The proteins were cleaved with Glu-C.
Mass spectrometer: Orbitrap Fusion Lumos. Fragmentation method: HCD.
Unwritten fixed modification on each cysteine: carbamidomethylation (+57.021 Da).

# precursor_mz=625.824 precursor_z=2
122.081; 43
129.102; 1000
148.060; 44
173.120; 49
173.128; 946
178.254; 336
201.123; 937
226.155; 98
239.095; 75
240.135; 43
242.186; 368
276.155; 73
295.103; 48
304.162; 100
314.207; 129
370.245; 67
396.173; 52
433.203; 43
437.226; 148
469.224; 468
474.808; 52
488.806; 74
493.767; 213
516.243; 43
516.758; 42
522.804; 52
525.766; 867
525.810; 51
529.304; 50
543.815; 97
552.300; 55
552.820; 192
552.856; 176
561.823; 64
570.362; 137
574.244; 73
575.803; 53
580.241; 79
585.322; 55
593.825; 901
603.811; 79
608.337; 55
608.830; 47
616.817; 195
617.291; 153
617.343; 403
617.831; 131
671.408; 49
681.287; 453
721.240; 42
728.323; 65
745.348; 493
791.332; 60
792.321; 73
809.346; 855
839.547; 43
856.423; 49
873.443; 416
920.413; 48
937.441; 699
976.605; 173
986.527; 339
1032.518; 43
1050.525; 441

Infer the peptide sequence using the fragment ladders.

The precursor is at m/z 625.824, its charge is 2+, and its neutral mass is 1249.633 Da.

Take water plus a proton (19.018) as the start and read the y series from the C-terminus:
y1 148.060: +129.042 = E
y2 304.162: +156.102 = R
y3 433.203: +129.041 = E
y4 580.241: +147.038 = M(+15.99)
y5 681.287: +101.046 = T
y6 809.346: +128.059 = Q
y7 937.441: +128.095 = K
y8 1050.525: +113.084 = L/I
The gap from the last y ion to the whole peptide (MH+) is 200.12, which corresponds to possibly L/I + S, or T + V (order not shown)

b series (read from the N-terminus; start 1.007, a proton):
b2 201.123: +200.116 = possibly L/I + S, or T + V (order not shown)
b3 314.207: +113.084 = L/I
b5 570.362: +256.155 = possibly K + Q (order not shown)
b6 671.408: +101.046 = T

Together the steps give {200.116}LKQTM[+15.9949]ERE, with each open stretch written as its mass. L is written for L/I.

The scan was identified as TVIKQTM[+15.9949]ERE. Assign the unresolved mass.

200.116 = TV (calculated 200.116)
The whole peptide comes to 1249.634 Da, against 1249.633 measured.

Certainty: 0.99
Annotation:
y1	148.060
a2	173.128
b2	201.123
IK internal	242.186
y2	304.162
b3	314.207
IKQ internal	370.245
y6-H2O++	396.173
y3	433.203
y7-CH4SO++	437.226
y7++	469.224
y8-CH4SO++	493.767
y4-CH4SO	516.243
y8-H2O++	516.758
y8++	525.766
b9++	552.300
b5	570.362
y4	580.241
precursor-CH4SO++	593.825
precursor-H2O++	616.817
y5-CH4SO	617.291
b6	671.408
y5	681.287
y6-CH4SO	745.348
y6-H2O	791.332
y6-NH3	792.321
y6	809.346
y7-CH4SO	873.443
y7-NH3	920.413
y7	937.441
y8-CH4SO	986.527
y8-H2O	1032.518
y8	1050.525